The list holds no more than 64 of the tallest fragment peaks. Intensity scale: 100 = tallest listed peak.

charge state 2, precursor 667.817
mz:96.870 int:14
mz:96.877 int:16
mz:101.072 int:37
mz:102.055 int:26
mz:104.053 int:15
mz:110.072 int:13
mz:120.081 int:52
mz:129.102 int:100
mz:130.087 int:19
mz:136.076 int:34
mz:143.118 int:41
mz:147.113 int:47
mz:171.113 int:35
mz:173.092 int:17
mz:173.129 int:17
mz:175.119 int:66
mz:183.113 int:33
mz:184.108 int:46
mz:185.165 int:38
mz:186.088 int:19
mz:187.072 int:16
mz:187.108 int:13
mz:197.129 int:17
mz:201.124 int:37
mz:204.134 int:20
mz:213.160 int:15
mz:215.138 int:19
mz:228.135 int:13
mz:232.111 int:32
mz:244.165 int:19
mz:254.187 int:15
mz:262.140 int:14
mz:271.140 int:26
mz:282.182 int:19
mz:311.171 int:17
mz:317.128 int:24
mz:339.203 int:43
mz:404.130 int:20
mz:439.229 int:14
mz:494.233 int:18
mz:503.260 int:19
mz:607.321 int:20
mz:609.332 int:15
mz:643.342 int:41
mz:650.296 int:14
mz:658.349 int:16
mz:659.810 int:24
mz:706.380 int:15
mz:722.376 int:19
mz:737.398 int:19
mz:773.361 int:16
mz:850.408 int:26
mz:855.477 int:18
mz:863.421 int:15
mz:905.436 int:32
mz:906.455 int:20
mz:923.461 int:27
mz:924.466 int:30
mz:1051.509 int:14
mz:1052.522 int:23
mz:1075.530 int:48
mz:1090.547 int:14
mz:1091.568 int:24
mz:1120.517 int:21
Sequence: [+57.0215]-AMGLSDNDVLDK (0.35)
Fragment assignments: a1 = 101.072; imm. M = 104.053; y1-H2O = 129.102; y1-NH3 = 130.087; y1 = 147.113; a2 = 232.111; y2 = 262.140; b3 = 317.128; y10 = 1075.530

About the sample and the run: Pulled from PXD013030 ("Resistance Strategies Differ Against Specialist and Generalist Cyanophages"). Recorded for this sample: organism: Synechococcus; treatment: cyanophage infection. Peptides were generated by digestion with trypsin. Fragmentation: HCD; instrument: Q Exactive.